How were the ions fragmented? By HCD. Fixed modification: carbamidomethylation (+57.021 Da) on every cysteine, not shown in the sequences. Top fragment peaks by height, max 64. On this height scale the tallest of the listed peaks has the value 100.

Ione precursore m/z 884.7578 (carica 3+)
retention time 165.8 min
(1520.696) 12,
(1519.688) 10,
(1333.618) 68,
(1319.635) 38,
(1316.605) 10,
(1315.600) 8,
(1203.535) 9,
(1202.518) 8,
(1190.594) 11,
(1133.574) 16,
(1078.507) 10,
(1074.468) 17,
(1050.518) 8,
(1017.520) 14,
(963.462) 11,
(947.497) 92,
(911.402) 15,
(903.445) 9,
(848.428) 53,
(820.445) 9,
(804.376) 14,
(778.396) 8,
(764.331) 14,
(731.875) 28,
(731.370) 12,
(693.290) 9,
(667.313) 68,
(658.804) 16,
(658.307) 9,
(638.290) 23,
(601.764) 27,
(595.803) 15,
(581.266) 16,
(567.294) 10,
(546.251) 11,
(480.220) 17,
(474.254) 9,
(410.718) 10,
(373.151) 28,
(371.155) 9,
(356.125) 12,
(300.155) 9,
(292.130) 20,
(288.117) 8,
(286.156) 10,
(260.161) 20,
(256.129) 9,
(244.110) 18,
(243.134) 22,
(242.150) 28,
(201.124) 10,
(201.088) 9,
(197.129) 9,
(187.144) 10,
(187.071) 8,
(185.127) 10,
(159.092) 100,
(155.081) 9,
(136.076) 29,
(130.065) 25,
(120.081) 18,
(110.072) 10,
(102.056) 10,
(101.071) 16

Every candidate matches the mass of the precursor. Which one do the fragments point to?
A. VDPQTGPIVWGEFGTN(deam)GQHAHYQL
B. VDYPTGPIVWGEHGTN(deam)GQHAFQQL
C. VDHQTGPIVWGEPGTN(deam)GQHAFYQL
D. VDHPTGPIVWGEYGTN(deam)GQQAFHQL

Candidate C: VDHQTGPIVWGEPGTN(deam)GQHAFYQL.

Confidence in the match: 0.98
Peaks accounted for: 101.071 [imm. Q]; 102.056 [imm. E]; 110.072 [imm. H]; 120.081 [imm. F]; 136.076 [imm. Y]; 155.081 [int(GP)]; 159.092 [imm. W]; 187.071 [int(GE)]; 242.150 [y2-H2O]; 243.134 [y2-NH3]; 244.110 [int(WG)]; 256.129 [int(TGP)]; 260.161 [y2]; 286.156 [int(VW)]; 292.130 [int(YQ)]; 371.155 [int(PGTN(deam))]; 373.151 [int(WGE)]; 474.254 [b9 2+]; 480.220 [b4]; 567.294 [b10 2+]; 581.266 [b5]; 595.803 [b11 2+]; 638.290 [b6]; 658.307 [y12-H2O 2+]; 658.804 [y12-NH3 2+]; 667.313 [y12 2+]; 778.396 [y6]; 848.428 [b8]; 947.497 [b9]; 963.462 [y8]; 1078.507 [y9]; 1133.574 [b10]; 1190.594 [b11]; 1315.600 [y12-H2O]; 1316.605 [y12-NH3]; 1319.635 [b12]; 1333.618 [y12]; 1519.688 [y14]; 1520.696 [y14 13C]